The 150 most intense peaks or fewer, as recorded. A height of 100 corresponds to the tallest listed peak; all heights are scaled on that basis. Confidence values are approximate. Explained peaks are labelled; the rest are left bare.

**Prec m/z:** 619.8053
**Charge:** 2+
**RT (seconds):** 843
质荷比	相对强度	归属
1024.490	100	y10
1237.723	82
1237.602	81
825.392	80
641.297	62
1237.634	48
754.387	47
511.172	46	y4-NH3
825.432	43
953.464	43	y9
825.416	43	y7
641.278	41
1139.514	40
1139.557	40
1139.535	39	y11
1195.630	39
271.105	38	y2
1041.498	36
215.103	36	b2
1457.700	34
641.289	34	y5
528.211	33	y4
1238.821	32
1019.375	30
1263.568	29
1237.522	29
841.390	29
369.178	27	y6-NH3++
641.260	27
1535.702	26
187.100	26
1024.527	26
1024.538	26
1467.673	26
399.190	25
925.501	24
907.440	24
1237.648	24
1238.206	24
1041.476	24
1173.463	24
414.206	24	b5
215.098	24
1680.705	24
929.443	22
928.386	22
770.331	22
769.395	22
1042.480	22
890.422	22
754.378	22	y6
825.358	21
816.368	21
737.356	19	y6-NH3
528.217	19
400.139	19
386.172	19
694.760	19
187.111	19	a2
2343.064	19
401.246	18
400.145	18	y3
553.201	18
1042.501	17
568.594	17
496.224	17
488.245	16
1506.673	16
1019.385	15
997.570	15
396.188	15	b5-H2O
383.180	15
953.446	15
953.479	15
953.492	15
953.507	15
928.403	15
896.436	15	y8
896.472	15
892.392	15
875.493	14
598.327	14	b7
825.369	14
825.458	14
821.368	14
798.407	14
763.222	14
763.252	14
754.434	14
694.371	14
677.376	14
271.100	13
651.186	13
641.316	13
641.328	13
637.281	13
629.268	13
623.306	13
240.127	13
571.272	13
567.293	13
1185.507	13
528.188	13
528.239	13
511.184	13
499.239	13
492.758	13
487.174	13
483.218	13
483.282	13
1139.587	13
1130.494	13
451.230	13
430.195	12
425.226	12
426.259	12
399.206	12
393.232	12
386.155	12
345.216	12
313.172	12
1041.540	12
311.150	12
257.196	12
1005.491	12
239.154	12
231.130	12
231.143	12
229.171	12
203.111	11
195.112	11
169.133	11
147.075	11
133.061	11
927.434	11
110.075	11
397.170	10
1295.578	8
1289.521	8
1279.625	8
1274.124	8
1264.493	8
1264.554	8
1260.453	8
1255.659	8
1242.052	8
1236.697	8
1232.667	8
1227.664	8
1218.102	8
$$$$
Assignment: VDAGAALIQEDH [0.99]
Precursor mass error: +1.7 ppm; Share of listed intensity explained: 19%; Bond coverage: 10 of 11; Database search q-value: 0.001; Measured neutral mass: 1237.596 Da; Order not fixed by the main ion series: D11-H12

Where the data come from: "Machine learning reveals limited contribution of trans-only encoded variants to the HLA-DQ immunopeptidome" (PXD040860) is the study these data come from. The sample analysed here came from Homo sapiens. Enzyme field: none; sample not digested. For these measurements the instrument was TripleTOF 5600.